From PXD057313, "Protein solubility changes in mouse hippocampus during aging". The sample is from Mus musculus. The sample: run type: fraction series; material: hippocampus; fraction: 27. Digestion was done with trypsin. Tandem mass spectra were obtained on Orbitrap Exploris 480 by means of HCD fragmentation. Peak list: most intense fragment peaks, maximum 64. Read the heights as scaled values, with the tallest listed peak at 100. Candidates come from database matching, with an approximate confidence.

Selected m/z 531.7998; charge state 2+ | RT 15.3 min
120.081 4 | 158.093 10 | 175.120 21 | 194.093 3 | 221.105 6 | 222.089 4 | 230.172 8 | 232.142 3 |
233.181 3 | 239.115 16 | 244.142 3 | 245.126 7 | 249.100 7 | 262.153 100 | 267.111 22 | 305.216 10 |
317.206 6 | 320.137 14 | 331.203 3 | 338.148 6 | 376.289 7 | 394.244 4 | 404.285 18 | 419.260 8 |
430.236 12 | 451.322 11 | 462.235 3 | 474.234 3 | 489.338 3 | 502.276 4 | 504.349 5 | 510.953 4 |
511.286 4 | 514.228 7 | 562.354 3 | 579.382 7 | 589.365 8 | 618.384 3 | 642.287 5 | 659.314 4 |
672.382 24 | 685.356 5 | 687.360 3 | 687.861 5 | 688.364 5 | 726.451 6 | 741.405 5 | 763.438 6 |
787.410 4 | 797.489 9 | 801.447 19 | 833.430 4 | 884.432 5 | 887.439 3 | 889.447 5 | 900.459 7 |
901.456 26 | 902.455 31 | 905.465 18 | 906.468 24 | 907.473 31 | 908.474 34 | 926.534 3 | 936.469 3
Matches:
1. (tmtpro)-VQGPDSR (0.80)
Annotated peaks:
262.153,y2
175.120,y1
801.447,b5
404.285,b1
158.093,y1-NH3
305.216,intact tag
589.365,b3
376.289,a1
245.126,y2-NH3
514.228,y5-NH3
504.349,a2
642.287,y6-NH3
659.314,y6
244.142,y2-H2O
474.234,y4